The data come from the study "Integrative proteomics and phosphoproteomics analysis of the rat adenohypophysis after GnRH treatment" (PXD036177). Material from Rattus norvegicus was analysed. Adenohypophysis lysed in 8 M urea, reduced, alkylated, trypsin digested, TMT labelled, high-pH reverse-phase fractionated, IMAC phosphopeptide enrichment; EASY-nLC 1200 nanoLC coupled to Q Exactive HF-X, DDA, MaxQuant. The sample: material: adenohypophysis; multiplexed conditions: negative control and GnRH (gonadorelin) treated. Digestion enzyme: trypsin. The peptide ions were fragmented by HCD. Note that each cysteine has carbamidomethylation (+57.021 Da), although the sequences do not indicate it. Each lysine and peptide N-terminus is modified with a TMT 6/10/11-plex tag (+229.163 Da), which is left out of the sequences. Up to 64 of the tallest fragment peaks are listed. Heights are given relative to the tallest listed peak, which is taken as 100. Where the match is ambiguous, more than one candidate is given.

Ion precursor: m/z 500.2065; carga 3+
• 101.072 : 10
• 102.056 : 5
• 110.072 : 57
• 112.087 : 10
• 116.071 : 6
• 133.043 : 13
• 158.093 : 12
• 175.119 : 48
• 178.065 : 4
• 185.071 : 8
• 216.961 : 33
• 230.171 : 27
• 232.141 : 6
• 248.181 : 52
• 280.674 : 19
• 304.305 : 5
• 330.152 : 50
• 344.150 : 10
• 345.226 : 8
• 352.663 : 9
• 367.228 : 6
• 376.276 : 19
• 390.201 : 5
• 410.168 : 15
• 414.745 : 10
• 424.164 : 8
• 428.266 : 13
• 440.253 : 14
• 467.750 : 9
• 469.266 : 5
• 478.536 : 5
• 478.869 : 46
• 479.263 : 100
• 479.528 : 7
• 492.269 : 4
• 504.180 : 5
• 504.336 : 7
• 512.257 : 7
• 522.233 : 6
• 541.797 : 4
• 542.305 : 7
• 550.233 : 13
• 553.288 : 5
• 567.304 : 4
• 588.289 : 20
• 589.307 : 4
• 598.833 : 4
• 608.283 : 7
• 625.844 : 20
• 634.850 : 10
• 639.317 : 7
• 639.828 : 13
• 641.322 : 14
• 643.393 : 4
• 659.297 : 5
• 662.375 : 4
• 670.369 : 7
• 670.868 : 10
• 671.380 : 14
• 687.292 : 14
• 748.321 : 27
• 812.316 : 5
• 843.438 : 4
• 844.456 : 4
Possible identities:
1. CCHCCM[+15.9949]LGR, probability 0.99
Theoretical neutral mass: 1497.5970 Da; Matched intensity: 34%; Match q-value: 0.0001; From protein: Fibulin-1 (Fbln1, D3ZQ25); Species: Rattus norvegicus
Annotation: imm. H 110.07, imm. R-NH3 112.09, imm. C(cam) 133.04, y1-NH3 158.09, y1 175.12, tag ion 230.17, y2 232.14, b3^2 344.15, y3 345.23, b1 390.20, b4^2 424.16, y4-CH4SO 428.27, b5^2 504.18, a2 522.23, b2 550.23, y5-CH4SO 588.29, a3 659.30, b3 687.29, y6-CH4SO 748.32, y6 812.32